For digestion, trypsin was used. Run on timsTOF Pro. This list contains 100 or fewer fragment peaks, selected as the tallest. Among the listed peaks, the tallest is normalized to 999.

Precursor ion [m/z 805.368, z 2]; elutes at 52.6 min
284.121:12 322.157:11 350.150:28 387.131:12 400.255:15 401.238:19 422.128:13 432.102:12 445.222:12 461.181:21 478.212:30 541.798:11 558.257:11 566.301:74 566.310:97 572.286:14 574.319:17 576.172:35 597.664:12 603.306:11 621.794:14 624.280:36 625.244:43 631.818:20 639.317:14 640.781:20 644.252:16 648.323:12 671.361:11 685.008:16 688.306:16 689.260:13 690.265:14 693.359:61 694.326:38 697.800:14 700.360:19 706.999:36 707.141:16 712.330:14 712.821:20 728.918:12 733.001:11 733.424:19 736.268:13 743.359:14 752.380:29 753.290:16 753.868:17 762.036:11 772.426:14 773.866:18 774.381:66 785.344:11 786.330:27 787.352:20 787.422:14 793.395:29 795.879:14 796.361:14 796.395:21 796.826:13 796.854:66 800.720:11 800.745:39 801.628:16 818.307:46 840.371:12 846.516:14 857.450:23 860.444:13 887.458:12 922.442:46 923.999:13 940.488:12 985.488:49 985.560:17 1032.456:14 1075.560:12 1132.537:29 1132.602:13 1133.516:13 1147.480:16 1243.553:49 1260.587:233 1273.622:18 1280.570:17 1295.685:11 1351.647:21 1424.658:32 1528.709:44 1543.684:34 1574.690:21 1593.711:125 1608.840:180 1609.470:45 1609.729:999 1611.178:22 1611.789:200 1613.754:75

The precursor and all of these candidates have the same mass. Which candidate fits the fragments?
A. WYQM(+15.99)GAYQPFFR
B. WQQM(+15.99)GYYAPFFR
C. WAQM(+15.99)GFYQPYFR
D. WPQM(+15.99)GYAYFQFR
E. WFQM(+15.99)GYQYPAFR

A: WYQM(+15.99)GAYQPFFR.

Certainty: 99%
Annotation: y4+ at 566.310; y8+ at 985.488; y9+ at 1132.537; y10+ at 1260.587; y11++ at 712.330; b2+ at 350.150; b3+ at 478.212; b4+ at 625.244; b6+ at 753.290; y9-NH3++ at 558.257; y10-NH3+ at 1243.553; b3-NH3+ at 461.181; b6-NH3+ at 736.268; a2+ at 322.157; parent-H2O++ at 796.361; parent-NH3++ at 796.854; parent+ at 1609.729